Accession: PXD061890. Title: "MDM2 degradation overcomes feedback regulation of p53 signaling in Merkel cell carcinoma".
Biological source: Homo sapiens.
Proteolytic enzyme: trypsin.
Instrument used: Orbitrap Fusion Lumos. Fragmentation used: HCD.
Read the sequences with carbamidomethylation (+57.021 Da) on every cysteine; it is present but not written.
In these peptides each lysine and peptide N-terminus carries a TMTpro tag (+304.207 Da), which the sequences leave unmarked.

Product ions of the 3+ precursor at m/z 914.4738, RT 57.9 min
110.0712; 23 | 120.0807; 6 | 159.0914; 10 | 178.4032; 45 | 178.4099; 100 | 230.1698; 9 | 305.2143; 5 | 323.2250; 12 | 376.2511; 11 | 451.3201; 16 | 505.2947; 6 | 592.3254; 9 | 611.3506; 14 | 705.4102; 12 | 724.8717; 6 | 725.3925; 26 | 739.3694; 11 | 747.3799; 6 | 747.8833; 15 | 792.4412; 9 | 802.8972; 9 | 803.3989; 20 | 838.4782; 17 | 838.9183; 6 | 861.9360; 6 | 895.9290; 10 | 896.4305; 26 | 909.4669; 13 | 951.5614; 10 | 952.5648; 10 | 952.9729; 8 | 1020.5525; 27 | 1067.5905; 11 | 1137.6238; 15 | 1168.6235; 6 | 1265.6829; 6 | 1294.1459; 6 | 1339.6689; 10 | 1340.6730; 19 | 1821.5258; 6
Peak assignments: Imm-H at 110.0712 | Imm-F at 120.0807 | intact tag at 305.2143 | b1 at 376.2511 | y1 at 451.3201 | b2 at 505.2947 | b3 at 592.3254 | y2 at 611.3506 | b4 at 705.4102 | y3 at 725.3925 | b5 at 792.4412 | b12^2+ at 802.8972 | y4 at 838.4782 | b14^2+ at 895.9290 | y5 at 951.5614 | y5 M+1 at 952.5648 | b7 at 1020.5525 | y7 at 1137.6238 | y8 at 1265.6829 | b10 at 1339.6689
Sequences that fit:
- AESISLDFGDHQADLLNCK (confidence 99%)
Theoretical neutral mass: 2740.3987 Da
Share of listed intensity explained: 42%
Backbone bonds with an ion: 14 of 18
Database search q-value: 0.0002
Source protein: Probable JmjC domain-containing histone demethylation protein 2C (JMJD1C, Q15652)
Location: 2208-2226
Order not shown by the fragments: L6-D7, F8-D10, A13-D14